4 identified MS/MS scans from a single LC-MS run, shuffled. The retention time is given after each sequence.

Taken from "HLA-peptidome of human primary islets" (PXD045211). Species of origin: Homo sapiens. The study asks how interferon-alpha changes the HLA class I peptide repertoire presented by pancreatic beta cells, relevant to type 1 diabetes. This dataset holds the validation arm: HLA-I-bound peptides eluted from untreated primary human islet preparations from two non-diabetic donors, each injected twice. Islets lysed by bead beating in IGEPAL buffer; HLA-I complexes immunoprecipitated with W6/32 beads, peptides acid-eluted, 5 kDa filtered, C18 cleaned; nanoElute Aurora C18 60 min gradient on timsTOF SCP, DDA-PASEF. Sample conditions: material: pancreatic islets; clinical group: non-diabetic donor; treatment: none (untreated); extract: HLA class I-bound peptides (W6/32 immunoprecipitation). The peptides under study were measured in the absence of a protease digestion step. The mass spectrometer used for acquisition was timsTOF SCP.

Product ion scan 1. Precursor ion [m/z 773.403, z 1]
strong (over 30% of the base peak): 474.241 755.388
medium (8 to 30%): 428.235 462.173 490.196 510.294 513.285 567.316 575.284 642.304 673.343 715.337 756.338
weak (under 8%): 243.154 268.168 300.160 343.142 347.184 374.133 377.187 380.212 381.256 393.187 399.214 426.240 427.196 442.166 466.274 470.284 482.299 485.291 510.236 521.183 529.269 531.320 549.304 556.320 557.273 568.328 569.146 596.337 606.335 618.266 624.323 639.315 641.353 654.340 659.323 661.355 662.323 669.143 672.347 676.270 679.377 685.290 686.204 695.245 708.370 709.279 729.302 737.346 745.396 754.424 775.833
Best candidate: TPTPLGGM
Confidence in the match: 0.90
Close rivals: nothing close
Fragment matches: y5 (474.241), precursor-H2O (755.388), y6 (575.284), b5 (510.294), b6 (567.316), y6-H2O (557.273), a5 (482.299), b7 (624.323), int(PTPLG) (466.274), y4 (377.187), b6-H2O (549.304), a7 (596.337), b6 13C (568.328), b7-H2O (606.335), y7-H2O (654.340), b3 (300.160), y7 (672.347), int(PLG) (268.168)
RT (min): 39.5

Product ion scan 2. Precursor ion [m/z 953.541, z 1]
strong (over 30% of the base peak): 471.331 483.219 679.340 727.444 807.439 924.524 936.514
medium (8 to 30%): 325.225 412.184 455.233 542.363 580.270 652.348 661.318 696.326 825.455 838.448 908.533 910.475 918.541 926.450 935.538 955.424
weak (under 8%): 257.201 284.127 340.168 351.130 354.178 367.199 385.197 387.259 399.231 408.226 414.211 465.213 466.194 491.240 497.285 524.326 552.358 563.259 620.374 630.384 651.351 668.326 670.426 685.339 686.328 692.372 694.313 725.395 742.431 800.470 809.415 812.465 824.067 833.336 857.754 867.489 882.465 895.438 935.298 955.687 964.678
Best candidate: PEGQAPVKK
Confidence in the match: 0.99
Close rivals: nothing close
Fragment matches: y4 (471.331), b5 (483.219), b8 (807.439), precursor-NH3 (936.514), b7 (679.340), y7 (727.444), y5 (542.363), precursor-H2O (935.538), b4 (412.184), b6 (580.270), int(PVK) (325.225), b7-H2O (661.318), b5-NH3 (466.194), y6 (670.426), b6-NH3 (563.259), a7 (651.351), b3 (284.127), int(GQAP) (354.178), y2-H2O (257.201), b5-H2O (465.213)
RT (min): 19.3

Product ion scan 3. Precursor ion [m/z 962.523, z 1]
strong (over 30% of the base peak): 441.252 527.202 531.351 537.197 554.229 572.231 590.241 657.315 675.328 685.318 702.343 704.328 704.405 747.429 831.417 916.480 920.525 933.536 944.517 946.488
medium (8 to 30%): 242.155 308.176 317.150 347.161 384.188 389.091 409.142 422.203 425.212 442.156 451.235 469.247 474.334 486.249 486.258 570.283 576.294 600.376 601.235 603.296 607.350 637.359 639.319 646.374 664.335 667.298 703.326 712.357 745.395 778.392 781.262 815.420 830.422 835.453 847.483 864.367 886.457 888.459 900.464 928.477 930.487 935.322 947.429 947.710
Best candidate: SQTDGTLKI
Confidence in the match: 0.99
Close rivals: nothing close
Fragment matches: b6-H2O (572.231), b7-H2O (685.318), precursor-H2O (944.517), b6 (590.241), y7 (747.429), b8 (831.417), a7 (675.328), y5 (531.351), y6 (646.374), b7 (703.326), b3 (317.150), y4 (474.334)
RT (min): 26.7

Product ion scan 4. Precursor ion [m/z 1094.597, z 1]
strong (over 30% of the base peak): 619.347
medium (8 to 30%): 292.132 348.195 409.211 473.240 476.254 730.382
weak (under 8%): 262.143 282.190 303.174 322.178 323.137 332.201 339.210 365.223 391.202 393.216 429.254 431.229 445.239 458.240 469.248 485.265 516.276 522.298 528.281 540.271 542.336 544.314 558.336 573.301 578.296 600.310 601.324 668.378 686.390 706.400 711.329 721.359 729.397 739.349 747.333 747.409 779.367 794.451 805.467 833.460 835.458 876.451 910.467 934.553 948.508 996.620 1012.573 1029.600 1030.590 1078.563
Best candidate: ALYQPLFDK
Confidence in the match: 0.99
Close rivals: nothing close
Fragment matches: y5 (619.347), int(PLFD) (473.240), y3 (409.211), y6-NH3 (730.382), b3 (348.195), int(YQ) (292.132), b4 (476.254), y6 (747.409), b7 (833.460), y6-H2O (729.397), b6 (686.390), y4 (522.298), b8 (948.508), a7 (805.467), y7 (910.467), b5 (573.301), y2 (262.143), int(QPL) (339.210), b6-H2O (668.378), b4-H2O (458.240), y3-H2O (391.202)
RT (min): 43.0